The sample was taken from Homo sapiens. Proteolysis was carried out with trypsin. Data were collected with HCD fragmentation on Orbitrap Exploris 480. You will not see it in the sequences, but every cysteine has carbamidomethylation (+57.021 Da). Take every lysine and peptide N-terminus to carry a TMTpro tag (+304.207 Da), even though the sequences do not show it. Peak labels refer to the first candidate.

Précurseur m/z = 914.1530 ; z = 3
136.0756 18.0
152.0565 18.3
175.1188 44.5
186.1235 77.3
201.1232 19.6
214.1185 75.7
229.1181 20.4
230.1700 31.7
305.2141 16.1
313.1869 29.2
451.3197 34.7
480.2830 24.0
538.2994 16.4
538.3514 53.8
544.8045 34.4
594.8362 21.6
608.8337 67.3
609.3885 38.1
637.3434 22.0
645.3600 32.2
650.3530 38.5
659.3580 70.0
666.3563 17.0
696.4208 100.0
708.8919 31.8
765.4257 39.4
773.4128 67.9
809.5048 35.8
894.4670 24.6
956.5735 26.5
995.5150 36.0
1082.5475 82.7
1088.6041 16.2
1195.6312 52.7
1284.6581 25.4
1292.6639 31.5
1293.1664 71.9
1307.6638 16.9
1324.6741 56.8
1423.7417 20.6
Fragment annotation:
* 1082.5475 = y9
* 659.3580 = b8^2
* 773.4128 = b10^2
* 608.8337 = b7^2
* 1324.6741 = y11
* 1195.6312 = y10
* 175.1188 = y1
* 765.4257 = y6
* 650.3530 = b8-18^2
* 995.5150 = y8
* 544.8045 = b6^2
* 708.8919 = b9^2
* 894.4670 = y7
* 480.2830 = b5^2
* 1423.7417 = y12
* 229.1181 = int(VE)
* 201.1232 = int(TV)
* 136.0756 = immonium Y
* 666.3563 = y5
* 538.2994 = y4
* 1088.6041 = b6
* 305.2141 = intact tag
Peptide: RQQLEEQTVELSTEVQSLYR, 99%
Calculated monoisotopic mass: 2739.4364 Da | Mass error: +0.3 ppm | Explained intensity: 52% | Cleavages seen: 13 of 19 | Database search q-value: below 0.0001 | Taxon: Homo sapiens | Neutral mass: 2739.437 Da